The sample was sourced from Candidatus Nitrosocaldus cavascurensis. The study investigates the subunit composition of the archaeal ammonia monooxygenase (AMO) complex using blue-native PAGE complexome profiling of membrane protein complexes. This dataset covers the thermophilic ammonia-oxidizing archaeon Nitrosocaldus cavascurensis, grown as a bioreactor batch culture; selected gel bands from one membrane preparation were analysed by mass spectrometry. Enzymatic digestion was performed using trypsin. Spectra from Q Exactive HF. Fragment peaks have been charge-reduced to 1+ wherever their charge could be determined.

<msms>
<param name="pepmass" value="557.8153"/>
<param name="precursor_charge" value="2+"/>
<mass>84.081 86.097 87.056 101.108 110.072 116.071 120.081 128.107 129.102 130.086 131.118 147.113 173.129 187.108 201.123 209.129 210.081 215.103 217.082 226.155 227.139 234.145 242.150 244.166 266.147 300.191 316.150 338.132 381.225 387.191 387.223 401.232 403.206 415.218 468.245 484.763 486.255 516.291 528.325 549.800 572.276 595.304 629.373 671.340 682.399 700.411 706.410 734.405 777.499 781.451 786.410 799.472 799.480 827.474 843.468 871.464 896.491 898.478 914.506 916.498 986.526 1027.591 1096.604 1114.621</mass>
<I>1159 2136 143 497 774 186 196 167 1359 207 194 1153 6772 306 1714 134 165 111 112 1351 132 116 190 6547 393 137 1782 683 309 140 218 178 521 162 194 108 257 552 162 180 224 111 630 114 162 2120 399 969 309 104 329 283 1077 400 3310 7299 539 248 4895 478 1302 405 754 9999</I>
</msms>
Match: unidentified
Measured neutral mass: 1113.616 Da